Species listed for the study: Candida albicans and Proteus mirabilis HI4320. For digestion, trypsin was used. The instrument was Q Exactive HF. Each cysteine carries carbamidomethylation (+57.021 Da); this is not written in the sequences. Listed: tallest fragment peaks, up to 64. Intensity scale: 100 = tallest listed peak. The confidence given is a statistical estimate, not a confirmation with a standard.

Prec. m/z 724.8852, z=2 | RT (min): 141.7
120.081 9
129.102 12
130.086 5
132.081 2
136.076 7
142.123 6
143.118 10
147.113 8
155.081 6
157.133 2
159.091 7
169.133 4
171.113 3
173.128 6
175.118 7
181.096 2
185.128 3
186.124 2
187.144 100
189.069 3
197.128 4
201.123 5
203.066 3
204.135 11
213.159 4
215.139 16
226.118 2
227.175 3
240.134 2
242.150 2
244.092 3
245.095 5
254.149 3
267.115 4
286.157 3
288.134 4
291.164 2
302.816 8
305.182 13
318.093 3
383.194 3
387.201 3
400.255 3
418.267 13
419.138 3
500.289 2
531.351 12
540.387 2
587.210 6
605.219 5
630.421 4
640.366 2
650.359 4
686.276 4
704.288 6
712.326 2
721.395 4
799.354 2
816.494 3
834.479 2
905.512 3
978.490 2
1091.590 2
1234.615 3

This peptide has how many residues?
The peptide is 13 residues long.

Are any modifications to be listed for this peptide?
No modification to report.

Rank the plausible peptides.
TLSDDTWVILTGK (confident, 99%)

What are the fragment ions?
y(1)-H2O 129.102, y(1)-NH3 130.086, y(1) 147.113, immonium W 159.091, int(LS-CO) 173.128, y(2)-H2O 186.124, a(2) 187.144, b(2)-H2O 197.128, int(LS) 201.123, int(SD) 203.066, y(2) 204.135, int(VI) 213.159, b(2) 215.139, int(IL) 227.175, int(WV) 286.157, int(TW) 288.134, y(3) 305.182, int(SDD) 318.093, int(TWV) 387.201, y(4)-H2O 400.255, y(4) 418.267, int(SDDT) 419.138, int(TWVI) 500.289, y(5) 531.351, y(6) 630.421, y(7) 816.494